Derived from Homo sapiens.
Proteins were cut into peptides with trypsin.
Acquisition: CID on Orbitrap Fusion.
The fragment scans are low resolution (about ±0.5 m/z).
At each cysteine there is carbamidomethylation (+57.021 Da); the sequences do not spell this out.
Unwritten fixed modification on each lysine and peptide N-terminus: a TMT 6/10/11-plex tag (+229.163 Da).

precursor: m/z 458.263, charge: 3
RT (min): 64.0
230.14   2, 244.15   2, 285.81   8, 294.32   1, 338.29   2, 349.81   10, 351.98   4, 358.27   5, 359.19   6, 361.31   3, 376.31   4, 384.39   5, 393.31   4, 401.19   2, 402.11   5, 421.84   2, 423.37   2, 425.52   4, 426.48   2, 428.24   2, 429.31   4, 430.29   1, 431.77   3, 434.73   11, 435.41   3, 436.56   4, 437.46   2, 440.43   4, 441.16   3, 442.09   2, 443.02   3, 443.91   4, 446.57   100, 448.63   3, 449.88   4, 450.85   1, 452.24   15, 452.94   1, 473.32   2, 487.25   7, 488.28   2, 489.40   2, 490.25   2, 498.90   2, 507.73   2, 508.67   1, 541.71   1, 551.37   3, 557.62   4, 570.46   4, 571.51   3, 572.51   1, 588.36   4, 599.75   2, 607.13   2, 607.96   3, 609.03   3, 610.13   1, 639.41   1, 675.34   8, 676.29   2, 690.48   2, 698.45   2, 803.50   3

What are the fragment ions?
y(3)+ +SPR: 359.19
y(4)+ +Q: 487.25
y(5)+ +T: 588.36
y(6)+ +S: 675.34
y(7)+ +Q: 803.50
b(1)+ +Q: 358.27
b(3)+ +VL: 570.46
b(4)++ +Q: 349.81
b(8)++: 551.37
b(6)-H2O++: 434.73
a(2)+: 429.31
y(5)-H2O++ or b(3)++: 285.81
prec-H2O+++: 452.24
y(4)+ isotope: 488.28
y(6)+ isotope: 676.29

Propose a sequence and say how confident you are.
QVLQSTQSPR
Reliability: near certain, 99%

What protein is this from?
PALM2-AKAP2 fusion protein (PALM2AKAP2, Q9Y2D5), residues 972 to 981.

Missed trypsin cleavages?
Count: 0.